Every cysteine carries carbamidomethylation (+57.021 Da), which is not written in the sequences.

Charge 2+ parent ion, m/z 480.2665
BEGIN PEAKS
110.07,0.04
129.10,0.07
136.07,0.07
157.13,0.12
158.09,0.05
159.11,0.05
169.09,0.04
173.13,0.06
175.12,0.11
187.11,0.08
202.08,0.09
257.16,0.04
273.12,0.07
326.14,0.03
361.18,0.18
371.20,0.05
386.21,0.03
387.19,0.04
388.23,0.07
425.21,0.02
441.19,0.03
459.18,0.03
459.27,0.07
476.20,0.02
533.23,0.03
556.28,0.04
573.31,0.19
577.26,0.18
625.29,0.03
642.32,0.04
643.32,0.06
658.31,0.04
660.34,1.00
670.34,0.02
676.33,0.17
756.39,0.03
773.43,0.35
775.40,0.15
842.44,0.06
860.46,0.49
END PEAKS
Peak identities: y1 +R (175.12); y3 +NV (388.23); y4 +A (459.27); y5 +N (573.31); y6 +S (660.34); y7 +I (773.43); y8 +S (860.46); b2 +VS (187.11); y1-NH3 (158.09); y5-NH3 (556.28); y6-NH3 (643.32); y7-NH3 (756.39); y8-H2O (842.44); b2-H2O (169.09); a2 (159.11); int. SNA (273.12); int. ISNA (386.21)
Match: VSISNANVR (prob. 99%)
Formula: C39H70N14O14; Cleavages seen: 7 of 8; Precursor neutral mass: 958.518 Da; Residues the ladder does not order: N7-V8
Apparently also in the isolation window: AIVVTDGER/2 at m/z 480.26, with y3 (361.18); y5 (577.26); y6 (676.33); y7 (775.40)

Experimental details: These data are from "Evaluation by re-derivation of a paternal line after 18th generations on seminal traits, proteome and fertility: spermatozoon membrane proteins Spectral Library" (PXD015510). Sample organism: Oryctolagus cuniculus cuniculus. The enzyme used for digestion was trypsin. For these measurements the instrument was TripleTOF 5600.